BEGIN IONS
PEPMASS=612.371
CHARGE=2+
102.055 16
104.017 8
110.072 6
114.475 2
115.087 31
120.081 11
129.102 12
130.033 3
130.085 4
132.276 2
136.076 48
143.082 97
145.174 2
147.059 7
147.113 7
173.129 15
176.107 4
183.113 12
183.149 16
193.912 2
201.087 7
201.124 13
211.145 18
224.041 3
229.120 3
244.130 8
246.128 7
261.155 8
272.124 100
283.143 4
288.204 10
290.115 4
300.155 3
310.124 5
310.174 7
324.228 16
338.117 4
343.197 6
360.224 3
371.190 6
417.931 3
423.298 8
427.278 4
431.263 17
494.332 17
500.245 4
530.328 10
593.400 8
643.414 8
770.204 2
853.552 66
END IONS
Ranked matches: {"AAEVPIIVAVNK": "very strong, 99%"}
Mods: none; Intensity explained: 74%; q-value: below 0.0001; Source protein: Translation initiation factor IF-2 (infB, P17889); Position in protein: 316-327; Neutral mass: 1222.727 Da; Residues whose order the peaks leave open: P5-I6
Ion assignments: immonium E at 102.055; a2 at 115.087; y1-H2O at 129.102; y1-NH3 at 130.085; b2 at 143.082; y1 at 147.113; PI-CO internal at 183.149; AE internal at 201.087; EV-CO internal at 201.124; PI internal at 211.145; EV internal at 229.120; a3 at 244.130; y2 at 261.155; b3 at 272.124; AEV internal at 300.155; PII internal at 324.228; y3-NH3 at 343.197; y3 at 360.224; b4 at 371.190; VPII internal at 423.298; y8^2 at 427.278; y4 at 431.263; PIIVA internal at 494.332; y5 at 530.328; PIIVAV internal at 593.400; y6 at 643.414; y8 at 853.552

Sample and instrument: Sample from Bacillus subtilis subsp. subtilis str. 168. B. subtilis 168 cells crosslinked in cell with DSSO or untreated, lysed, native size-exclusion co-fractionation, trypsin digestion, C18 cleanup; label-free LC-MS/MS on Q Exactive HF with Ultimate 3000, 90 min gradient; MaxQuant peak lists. Sample details: strain: 168. Digestion protease: trypsin.